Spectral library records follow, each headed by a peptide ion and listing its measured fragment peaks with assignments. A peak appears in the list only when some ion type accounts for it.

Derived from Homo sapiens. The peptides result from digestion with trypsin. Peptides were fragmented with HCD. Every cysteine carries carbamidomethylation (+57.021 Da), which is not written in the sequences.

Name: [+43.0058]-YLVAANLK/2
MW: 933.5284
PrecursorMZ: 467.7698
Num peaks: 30
129.102 56 y1-H2O
130.086 22 y1-NH3
136.076 100 immonium Y
143.118 17 internal-VA-CO
147.113 32 y1
158.092 4 internal-AN-CO
171.113 16 internal-VA
179.081 84 a1
185.165 22 internal-LV-CO
186.088 8 internal-AN
200.139 4 internal-NL-CO
207.076 80 b1
213.160 5 internal-LV
228.134 5 internal-NL
242.149 3 internal-VAA
257.124 25 internal-AAN
260.197 22 y2
284.197 4 internal-LVA
299.170 3 internal-ANL
320.160 22 b2
356.193 3 internal-VAAN
357.215 7 y3-NH3
370.211 14 internal-AANL
374.240 17 y3
419.231 3 b3
428.253 11 y4-NH3
445.277 25 y4
516.313 75 y5
615.382 90 y6
728.463 28 y7
Match confidence: almost certain